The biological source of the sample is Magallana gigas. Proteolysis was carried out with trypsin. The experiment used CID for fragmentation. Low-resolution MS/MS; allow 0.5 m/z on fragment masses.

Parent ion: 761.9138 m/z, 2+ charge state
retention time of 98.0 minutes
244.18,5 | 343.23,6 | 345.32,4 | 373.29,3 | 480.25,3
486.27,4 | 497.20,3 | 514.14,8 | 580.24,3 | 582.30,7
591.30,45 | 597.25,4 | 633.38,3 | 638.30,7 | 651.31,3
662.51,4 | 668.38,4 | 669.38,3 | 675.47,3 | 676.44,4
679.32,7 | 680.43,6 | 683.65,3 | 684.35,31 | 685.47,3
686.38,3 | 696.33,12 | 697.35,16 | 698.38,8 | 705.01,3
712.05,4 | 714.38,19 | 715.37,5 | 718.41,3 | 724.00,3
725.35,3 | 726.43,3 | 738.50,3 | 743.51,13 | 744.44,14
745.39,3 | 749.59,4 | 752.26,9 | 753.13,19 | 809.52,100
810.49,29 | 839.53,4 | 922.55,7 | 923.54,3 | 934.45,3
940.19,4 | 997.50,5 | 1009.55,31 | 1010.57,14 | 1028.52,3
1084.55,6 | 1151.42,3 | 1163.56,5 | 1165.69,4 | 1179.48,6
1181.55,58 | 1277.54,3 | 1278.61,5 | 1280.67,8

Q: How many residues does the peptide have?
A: The peptide is 14 residues long.

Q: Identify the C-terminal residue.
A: Arginine (R)

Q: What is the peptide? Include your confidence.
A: NQDGVSLPPELVVR - 0.99

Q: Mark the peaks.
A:
y3 373.29
y7 809.52
y8 922.55
y9 1009.55
y11 1165.69
y12 1280.67
y13^2 705.01
b5 514.14
b7 714.38
y5-18 597.25
b5-17 497.20
b7-18 696.33
b7-17 697.35
precursor-18^2 753.13
b7-17 M+1 698.38
b7 M+1 715.37
y7 M+1 810.49
y8 M+1 923.54
y9 M+1 1010.57

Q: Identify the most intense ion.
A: The peak at m/z 809.52 is y7: the last 7 residues (PPELVVR), charge 1+.

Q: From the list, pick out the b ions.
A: b5 and b7.